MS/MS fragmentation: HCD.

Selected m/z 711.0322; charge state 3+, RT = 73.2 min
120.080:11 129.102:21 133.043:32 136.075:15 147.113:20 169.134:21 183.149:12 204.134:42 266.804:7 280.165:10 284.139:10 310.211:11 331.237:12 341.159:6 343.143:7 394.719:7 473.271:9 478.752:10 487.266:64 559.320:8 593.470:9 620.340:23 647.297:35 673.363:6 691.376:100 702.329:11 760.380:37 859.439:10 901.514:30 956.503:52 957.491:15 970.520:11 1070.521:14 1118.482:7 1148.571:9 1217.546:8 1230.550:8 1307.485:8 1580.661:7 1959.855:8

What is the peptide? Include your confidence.
KSVSAFAPIC(cam)NPVLC(cam)PWGK
Estimated confidence: very strong, 99%

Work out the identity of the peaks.
mz,ion
691.376,b7+
487.266,y4+
956.503,y8+
204.134,y2+
760.380,y6+
647.297,y5+
133.043,imm C(cam)
901.514,b9+
620.340,b6+
129.102,y1-H2O+
147.113,y1+
310.211,internal PVL
120.080,imm F
478.752,y8++
284.139,internal PW
473.271,b5+
394.719,b8++
673.363,b7-H2O+
341.159,internal PWG

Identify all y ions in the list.
y1, y2, y4, y5, y6 and y8.

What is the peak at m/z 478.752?
The ion at m/z 478.752 is y8++, corresponding to the last 8 residues (PVLCPWGK), charge 2+.

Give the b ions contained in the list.
b5, b6, b7, b8 and b9.

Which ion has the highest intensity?
You are looking at b7+ at m/z 691.376, which corresponds to the first 7 residues (KSVSAFA), charge 1+.